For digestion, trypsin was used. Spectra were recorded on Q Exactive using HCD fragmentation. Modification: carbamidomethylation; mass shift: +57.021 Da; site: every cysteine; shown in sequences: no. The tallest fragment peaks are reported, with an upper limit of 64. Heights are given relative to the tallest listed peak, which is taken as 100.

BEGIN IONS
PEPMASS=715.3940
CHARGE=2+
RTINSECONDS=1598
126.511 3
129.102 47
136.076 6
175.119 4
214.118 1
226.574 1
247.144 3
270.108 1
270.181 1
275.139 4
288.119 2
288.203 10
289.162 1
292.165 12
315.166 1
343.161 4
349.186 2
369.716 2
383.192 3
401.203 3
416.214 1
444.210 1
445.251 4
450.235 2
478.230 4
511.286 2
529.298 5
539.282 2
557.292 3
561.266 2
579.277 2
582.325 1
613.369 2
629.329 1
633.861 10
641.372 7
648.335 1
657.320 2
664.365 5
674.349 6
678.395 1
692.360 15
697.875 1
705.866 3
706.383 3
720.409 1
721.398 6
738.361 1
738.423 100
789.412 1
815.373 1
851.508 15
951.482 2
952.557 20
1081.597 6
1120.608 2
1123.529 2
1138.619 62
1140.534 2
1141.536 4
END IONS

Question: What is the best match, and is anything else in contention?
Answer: {"YKGETLPPVGVNR": "almost certain"}

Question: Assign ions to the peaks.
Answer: 136.076 immonium Y; 175.119 y1; 214.118 internal VN; 270.108 internal GET-H2O; 275.139 b2-NH3; 288.119 internal GET; 289.162 y2; 292.165 b2; 315.166 internal KGE; 349.186 b3; 369.716 y7(2+); 401.203 internal GETL; 416.214 internal KGET; 445.251 y4; 450.235 a4; 478.230 b4; 561.266 b5-H2O; 579.277 b5; 633.861 y12(2+); 641.372 y6; 664.365 a6; 674.349 b6-H2O; 692.360 b6; 706.383 p-H2O(2+); 721.398 y7-NH3; 738.423 y7; 789.412 b7; 851.508 y8; 952.557 y9; 1081.597 y10; 1120.608 y11-H2O; 1138.619 y11

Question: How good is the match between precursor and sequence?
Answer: Calculation gives m/z 715.3935, hence an error of +0.7 ppm.

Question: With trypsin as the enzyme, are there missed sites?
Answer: Missed sites: 1, after K2.

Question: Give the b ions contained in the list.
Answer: b2, b3, b4, b5, b6 and b7.

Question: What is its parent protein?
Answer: Acyl-coenzyme A thioesterase 1 (ACOT1, Q86TX2), residues 267 to 279 (not unique: other genes encoding it, 1).